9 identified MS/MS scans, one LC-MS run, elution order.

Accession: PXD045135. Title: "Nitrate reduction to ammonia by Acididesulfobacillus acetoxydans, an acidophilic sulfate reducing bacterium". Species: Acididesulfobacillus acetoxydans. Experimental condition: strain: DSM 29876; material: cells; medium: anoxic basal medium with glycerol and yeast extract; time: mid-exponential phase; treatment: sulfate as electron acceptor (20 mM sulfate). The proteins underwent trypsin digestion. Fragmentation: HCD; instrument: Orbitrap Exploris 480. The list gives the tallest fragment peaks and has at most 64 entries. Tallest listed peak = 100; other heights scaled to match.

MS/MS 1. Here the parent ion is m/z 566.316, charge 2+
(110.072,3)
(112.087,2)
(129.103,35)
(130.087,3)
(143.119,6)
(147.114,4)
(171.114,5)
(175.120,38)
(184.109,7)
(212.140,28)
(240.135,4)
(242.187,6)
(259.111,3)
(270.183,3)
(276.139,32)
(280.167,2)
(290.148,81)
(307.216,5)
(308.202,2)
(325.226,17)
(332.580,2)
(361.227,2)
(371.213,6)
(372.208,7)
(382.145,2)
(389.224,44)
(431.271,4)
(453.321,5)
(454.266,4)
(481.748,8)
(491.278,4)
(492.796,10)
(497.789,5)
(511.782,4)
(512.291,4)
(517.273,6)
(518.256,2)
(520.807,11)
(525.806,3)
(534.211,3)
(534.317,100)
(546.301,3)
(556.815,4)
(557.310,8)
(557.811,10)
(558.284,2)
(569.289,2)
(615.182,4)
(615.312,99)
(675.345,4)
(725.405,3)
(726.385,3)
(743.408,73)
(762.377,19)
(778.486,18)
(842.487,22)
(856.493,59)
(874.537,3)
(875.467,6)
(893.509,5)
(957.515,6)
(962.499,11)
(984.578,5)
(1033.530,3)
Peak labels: 175.12 y1 +R, 290.15 y2 +D, 518.26 y4 +LD, 615.31 y5 +P, 743.41 y6 +K, 372.21 y6^2+, 856.49 y7 +I, 492.80 y8^2+ +K, 276.14 b2 +M(+15.99)K, 389.22 b3 +I, 842.49 b7, 957.52 b8 +D, 726.39 y6-NH3, 212.14 b2-CH4SO, 259.11 b2-NH3, 325.23 b3-CH4SO, 371.21 b3-H2O, 453.32 b4-CH4SO, 778.49 b7-CH4SO, 893.51 b8-CH4SO, 361.23 a3, 534.32 precursor-CH4SO^2+, 557.31 precursor-H2O^2+, 242.19 internal-KI, 454.27 internal-KPLD, 112.09 immonium R-NH3, 557.81 precursor-H2O^2+ isotope
Top candidate: M(+15.99)KIKPLDDR, probability 99%
Modified residues: oxidation on M1
From protein: Co-chaperonin GroES (groES, A0A8S0X5N0)
Organism: Acididesulfobacillus acetoxydans

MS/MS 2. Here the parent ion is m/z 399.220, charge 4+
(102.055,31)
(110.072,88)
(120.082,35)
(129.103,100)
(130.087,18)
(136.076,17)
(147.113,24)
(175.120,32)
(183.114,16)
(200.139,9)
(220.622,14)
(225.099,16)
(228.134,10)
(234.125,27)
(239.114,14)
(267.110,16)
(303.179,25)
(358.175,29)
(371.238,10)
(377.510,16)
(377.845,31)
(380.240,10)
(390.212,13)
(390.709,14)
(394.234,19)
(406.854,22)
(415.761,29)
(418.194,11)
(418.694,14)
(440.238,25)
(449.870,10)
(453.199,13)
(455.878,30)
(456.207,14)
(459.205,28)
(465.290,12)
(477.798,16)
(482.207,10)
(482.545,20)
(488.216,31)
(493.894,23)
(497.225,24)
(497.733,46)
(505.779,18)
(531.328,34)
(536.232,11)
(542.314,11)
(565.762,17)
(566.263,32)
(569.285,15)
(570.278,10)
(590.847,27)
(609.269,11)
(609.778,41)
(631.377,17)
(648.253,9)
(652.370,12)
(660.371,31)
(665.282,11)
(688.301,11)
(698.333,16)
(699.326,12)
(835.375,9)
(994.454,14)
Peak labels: 147.11 y1 +K, 631.38 y5, 380.24 y6^2+ +K, 415.76 y7^2+ +A, 465.29 y8^2+ +V, 536.23 b4, 665.28 b5 +E, 835.38 b7 +VA, 418.19 b7^2+, 129.10 y1-H2O, 130.09 y1-NH3, 371.24 y6-H2O^2+, 648.25 b5-NH3, 102.06 immonium E, 136.08 immonium Y
Top candidate: KEYDEVAKKEVQK, probability 90%
Modified residues: none
From protein: PrkA serine protein kinase C-terminal domain (DEACI_1900, A0A8S0XBH5)
Organism: Acididesulfobacillus acetoxydans

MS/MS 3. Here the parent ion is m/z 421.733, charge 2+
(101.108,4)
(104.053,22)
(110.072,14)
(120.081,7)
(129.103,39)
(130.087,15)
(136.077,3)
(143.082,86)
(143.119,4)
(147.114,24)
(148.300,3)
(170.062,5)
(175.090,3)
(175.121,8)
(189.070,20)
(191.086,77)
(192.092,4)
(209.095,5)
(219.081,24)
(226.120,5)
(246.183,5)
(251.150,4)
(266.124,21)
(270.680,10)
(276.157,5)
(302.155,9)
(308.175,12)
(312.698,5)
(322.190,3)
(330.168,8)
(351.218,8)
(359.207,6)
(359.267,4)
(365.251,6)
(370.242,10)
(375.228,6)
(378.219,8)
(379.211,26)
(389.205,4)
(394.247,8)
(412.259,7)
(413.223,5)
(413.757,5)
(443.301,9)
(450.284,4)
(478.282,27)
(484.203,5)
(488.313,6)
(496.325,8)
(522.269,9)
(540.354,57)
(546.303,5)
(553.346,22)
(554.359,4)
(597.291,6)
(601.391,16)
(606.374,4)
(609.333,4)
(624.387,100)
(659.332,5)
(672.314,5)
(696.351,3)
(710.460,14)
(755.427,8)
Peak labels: 147.11 y1 +K, 246.18 y2 +V, 359.27 y3 +L, 496.33 y4 +H, 553.35 y5 +G, 624.39 y6 +A, 312.70 y6^2+, 755.43 y7 +M, 378.22 y7^2+, 219.08 b2 +SM, 484.20 b5 +AGH, 597.29 b6 +L, 696.35 b7 +V, 129.10 y1-H2O, 130.09 y1-NH3, 191.09 a2, 413.22 precursor-NH3^2+, 251.15 internal-HL, 266.12 internal-AGH, 308.18 internal-GHL, 379.21 internal-AGHL, 101.11 immonium K, 104.05 immonium M, 110.07 immonium H
Top candidate: SMAGHLVK, probability 99%
Modified residues: none
From protein: 2-hydroxy-3-oxopropionate reductase (DEACI_1128, A0A8S0Y2A9)
Organism: Acididesulfobacillus acetoxydans
Probable second peptide in the scan: MGLPPAKK [z=2] - 189.07 b2, 302.16 b3, 443.30 y4, 540.35 y5, 710.46 y7

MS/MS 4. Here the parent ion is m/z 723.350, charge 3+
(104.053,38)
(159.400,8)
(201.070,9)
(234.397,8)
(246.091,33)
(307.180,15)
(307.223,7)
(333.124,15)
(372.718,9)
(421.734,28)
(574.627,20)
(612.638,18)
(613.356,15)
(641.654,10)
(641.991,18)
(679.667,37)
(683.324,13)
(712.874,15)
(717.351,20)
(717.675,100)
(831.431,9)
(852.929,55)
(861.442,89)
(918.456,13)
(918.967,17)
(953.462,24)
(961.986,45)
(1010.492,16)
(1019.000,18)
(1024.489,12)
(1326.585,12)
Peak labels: 613.36 y5, 307.18 y5^2+, 421.73 y8^2+ +SAA, 712.87 y13^2+, 861.44 y16^2+ +PAE, 918.46 y17^2+ +N, 961.99 y18^2+ +S, 641.65 y18^3+, 1019.00 y19^2+ +N, 679.67 y19^3+, 246.09 b2 +MN, 333.12 b3 +S, 1326.59 b12, 852.93 y16-NH3^2+, 953.46 y18-NH3^2+, 1010.49 y19-NH3^2+, 717.35 precursor-H2O^3+, 717.68 precursor-NH3^3+, 104.05 immonium M, 641.99 y18^3+ isotope
Top candidate: MNSNPAEERPAESAAPGRQR, probability 90%
Modified residues: none
From protein: non-specific serine/threonine protein kinase (DEACI_0839, A0A8S0WHJ5)
Organism: Acididesulfobacillus acetoxydans

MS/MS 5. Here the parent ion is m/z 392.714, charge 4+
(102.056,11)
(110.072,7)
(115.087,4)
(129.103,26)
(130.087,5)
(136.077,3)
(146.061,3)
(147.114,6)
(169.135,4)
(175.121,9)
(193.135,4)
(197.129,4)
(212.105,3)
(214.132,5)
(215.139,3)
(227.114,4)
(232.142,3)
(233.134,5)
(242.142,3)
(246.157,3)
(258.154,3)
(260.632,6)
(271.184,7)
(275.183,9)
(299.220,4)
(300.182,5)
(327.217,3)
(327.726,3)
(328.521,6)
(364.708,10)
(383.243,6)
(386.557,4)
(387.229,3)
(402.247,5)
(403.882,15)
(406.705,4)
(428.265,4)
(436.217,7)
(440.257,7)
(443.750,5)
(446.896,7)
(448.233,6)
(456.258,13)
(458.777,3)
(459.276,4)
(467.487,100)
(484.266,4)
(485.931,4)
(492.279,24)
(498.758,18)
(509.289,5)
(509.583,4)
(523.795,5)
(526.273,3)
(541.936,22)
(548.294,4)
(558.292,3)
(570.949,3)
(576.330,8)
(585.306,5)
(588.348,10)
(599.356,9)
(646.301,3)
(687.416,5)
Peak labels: 175.12 y1 +R, 246.16 y2 +A, 402.25 y4 +GV, 443.75 y8^2+, 492.28 y9^2+ +P, 328.52 y9^3+, 214.13 b2 +RG, 327.22 b3 +L, 456.26 b4 +E, 585.31 b5 +E, 548.29 b9^2+, 299.22 a3, 428.27 a4, 102.06 immonium E
Top candidate: RGLEEPQREAGVAR, probability 99%
Modified residues: none
From protein: tetrahydrofolate synthase (DEACI_0067, A0A8S0Y1E5)
Organism: Acididesulfobacillus acetoxydans

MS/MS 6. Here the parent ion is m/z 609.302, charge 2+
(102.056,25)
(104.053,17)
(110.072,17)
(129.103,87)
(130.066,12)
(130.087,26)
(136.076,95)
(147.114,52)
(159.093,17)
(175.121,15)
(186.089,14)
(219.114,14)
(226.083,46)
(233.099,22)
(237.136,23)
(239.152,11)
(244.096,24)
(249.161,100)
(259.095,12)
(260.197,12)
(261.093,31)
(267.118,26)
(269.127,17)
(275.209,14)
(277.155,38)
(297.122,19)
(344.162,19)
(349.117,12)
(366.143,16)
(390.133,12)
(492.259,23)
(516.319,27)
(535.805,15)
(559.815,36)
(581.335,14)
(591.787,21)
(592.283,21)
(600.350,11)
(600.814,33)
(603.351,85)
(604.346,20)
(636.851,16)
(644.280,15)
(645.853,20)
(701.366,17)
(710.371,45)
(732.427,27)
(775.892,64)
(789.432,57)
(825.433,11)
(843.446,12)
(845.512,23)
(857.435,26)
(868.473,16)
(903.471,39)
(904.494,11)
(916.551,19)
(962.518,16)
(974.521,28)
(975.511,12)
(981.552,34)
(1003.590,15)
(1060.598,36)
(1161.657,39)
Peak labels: 147.11 y1 +K, 260.20 y2 +I, 516.32 y5 +ANA, 603.35 y6 +S, 789.43 y7 +W, 903.47 y8 +N, 974.52 y9 +A, 244.10 b2 +EN, 129.10 y1-H2O, 130.09 y1-NH3, 226.08 b2-H2O, 297.12 b3-H2O, 102.06 a1, 344.16 internal-SANA, 159.09 immonium W
Top candidate: ENANWSANAIK, probability 99%
Modified residues: none
From protein: glutamate synthase (NADPH) (DEACI_1341, A0A8S0W2H4)
Organism: Acididesulfobacillus acetoxydans
Probable second peptide in the scan: IYMEETGSALEEAKKK [z=3] - 275.21 y2, 277.16 b2, 732.43 y6, 845.51 y7, 916.55 y8, 1003.59 y9, 1161.66 y11

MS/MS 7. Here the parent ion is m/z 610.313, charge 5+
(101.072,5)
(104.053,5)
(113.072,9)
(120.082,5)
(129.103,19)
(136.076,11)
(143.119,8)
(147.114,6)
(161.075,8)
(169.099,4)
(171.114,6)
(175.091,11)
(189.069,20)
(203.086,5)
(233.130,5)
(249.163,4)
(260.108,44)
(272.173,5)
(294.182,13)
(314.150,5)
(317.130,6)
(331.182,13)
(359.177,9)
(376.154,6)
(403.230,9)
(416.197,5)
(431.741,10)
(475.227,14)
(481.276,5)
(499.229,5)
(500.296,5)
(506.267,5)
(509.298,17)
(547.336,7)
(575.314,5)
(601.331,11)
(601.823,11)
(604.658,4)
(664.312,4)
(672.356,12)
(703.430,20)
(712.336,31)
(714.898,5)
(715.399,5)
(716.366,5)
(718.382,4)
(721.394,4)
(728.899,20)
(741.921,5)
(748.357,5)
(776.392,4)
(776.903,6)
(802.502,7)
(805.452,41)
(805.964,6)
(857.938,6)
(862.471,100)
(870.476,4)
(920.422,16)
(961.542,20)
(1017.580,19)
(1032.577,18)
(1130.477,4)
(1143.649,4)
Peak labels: 147.11 y1 +K, 294.18 y2 +F, 506.27 y4 +PD, 920.42 y8, 712.34 y12^2+, 475.23 y12^3+, 314.15 b4, 870.48 b9, 672.36 b13^2+, 728.90 b14^2+ +L, 129.10 y1-H2O, 101.07 a2, 376.15 internal-PYD, 104.05 immonium M, 120.08 immonium F, 136.08 immonium Y
Top candidate: AGGQVTKLDKVMDLPAPYDKPGMEPDFK, probability 90%
Modified residues: none
From protein: 4Fe-4S ferredoxin-type, iron-sulphur binding domain protein (DEACI_2849, A0A8S0XC87)
Organism: Acididesulfobacillus acetoxydans
Probable second peptide in the scan: GMAVGPYADLVK [z=2] - 189.07 b2, 260.11 b3, 359.18 b4, 416.20 b5, 805.45 y7, 862.47 y8, 961.54 y9, 1032.58 y10

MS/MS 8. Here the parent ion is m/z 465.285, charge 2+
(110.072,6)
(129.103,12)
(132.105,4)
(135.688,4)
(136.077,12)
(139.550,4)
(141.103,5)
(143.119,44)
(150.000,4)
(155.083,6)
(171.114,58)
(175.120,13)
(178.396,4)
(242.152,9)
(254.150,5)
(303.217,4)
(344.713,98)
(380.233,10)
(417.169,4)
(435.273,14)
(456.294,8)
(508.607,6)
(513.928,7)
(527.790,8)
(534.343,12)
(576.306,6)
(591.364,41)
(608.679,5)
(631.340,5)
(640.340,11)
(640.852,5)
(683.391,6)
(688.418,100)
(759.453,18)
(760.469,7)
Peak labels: 175.12 y1 +R, 435.27 y3 +FL, 534.34 y4 +V, 591.36 y5 +G, 688.42 y6 +P, 344.71 y6^2+, 759.45 y7 +A, 380.23 y7^2+, 171.11 b2 +GL, 242.15 b3 +A, 143.12 a2, 155.08 internal-PG, 254.15 internal-PGV
Top candidate: GLAPGVFLR, probability 99%
Modified residues: none
From protein: 4Fe-4S ferredoxin-type, iron-sulphur binding domain protein (DEACI_1720, A0A8S0WQF6)
Organism: Acididesulfobacillus acetoxydans

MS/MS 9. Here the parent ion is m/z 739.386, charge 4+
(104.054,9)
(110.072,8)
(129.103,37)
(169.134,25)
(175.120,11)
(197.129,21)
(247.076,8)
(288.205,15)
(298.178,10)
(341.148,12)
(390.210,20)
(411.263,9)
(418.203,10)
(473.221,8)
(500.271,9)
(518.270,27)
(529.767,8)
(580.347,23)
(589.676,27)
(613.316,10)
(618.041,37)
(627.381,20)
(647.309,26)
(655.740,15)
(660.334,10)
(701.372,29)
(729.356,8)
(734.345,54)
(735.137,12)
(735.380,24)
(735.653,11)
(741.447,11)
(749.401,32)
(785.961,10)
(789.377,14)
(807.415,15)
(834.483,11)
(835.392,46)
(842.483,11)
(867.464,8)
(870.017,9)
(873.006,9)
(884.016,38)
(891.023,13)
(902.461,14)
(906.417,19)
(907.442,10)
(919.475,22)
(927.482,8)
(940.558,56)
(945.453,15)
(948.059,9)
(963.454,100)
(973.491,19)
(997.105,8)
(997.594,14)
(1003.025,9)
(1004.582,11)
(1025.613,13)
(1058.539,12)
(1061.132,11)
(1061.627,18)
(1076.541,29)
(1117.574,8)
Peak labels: 175.12 y1 +R, 418.20 y3 +EN, 660.33 y5 +LE, 789.38 y6 +E, 902.46 y7 +I, 973.49 y8 +A, 749.40 y13^2+, 919.48 y16^2+ +PQD, 613.32 y16^3+, 247.08 b2 +MD, 1117.57 b9, 729.36 b12^2+ +PQD, 104.05 immonium M
Top candidate: MDSIKKWVEPQDPEVAKAIELEENR, probability 90%
Modified residues: none
From protein: Serine hydroxymethyltransferase (glyA, A0A8S0W6D0)
Organism: Acididesulfobacillus acetoxydans
Probable second peptide in the scan: PVTLVKERFPSKVGEVILGATSEQGGTR [z=4] - 197.13 b2, 298.18 b3, 390.21 y4, 411.26 b4, 518.27 y5, 647.31 y6, 734.35 y7, 835.39 y8, 963.45 y10, 1076.54 y11